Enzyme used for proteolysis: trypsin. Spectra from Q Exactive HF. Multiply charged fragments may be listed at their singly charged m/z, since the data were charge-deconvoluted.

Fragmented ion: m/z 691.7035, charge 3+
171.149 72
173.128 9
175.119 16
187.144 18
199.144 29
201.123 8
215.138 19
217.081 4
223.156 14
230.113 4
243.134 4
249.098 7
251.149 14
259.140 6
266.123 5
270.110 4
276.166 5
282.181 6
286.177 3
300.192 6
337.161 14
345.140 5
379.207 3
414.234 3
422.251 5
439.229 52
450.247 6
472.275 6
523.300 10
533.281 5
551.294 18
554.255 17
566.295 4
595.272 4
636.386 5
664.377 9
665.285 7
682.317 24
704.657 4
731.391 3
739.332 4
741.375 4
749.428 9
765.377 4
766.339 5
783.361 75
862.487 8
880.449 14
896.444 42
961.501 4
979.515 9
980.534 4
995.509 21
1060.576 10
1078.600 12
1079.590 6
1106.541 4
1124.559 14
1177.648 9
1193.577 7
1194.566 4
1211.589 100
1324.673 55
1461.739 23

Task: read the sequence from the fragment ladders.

The precursor m/z of 691.7035 at charge 3+ translates to a neutral mass of 2072.089 Da.

The y series is read from the C-terminus and starts from water plus a proton (19.018):
y1 175.119: +156.101 = R
y2 276.166: +101.047 = T
y3 439.229: +163.063 = Y
y4 554.255: +115.026 = D
y5 682.317: +128.062 = Q
y6 783.361: +101.044 = T
y7 896.444: +113.083 = L/I
y8 995.509: +99.065 = V
y9 1124.559: +129.050 = E
y10 1211.589: +87.030 = S
y11 1324.673: +113.084 = L/I
y12 1461.739: +137.066 = H
MH+ minus the last y ion: 611.36 = an unread stretch

The b series goes from the N-terminus, and its starting value is a proton (1.007):
b2 199.144: +198.137 = maybe V + V
b3 300.192: +101.048 = T
b ion 749.428: +449.236 = an unread stretch
b ion 1078.600: +329.172 = an unread stretch

The complement of y 1461.739 lies 312.17 from b 300.192: an unread stretch

That gives <198.137>T<312.17>HLSEVLTQDYTR; these steps do not settle the rest. I and L are not distinguished.

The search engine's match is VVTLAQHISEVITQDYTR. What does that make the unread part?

VV weighs 198.137, for the gap of 198.137.
LAQ weighs 312.180, for the gap of 312.17.
The whole peptide comes to 2072.090 Da, against 2072.089 measured.

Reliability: near certain
Assignments:
  171.149 a2
  173.128 int. VT-CO
  175.119 y1
  187.144 int. TL-CO
  199.144 b2
  201.123 int. VT
  215.138 int. TL
  217.081 int. SE
  223.156 int. HI-CO
  230.113 int. TQ
  251.149 int. HI
  259.140 y2-NH3
  266.123 int. QH
  276.166 y2
  282.181 b3-H2O
  286.177 int. TLA
  300.192 b3
  337.161 int. AQH
  345.140 int. TQD
  379.207 int. QHI
  414.234 int. TLAQ
  439.229 y3
  450.247 int. LAQH
  554.255 y4
  665.285 y5-NH3
  682.317 y5
  749.428 b7
  766.339 y6-NH3
  783.361 y6
  896.444 y7
  995.509 y8
  1060.576 b10-H2O
  1078.600 b10
  1106.541 y9-H2O
  1124.559 y9
  1177.648 b11
  1193.577 y10-H2O
  1194.566 y10-NH3
  1211.589 y10
  1324.673 y11
  1461.739 y12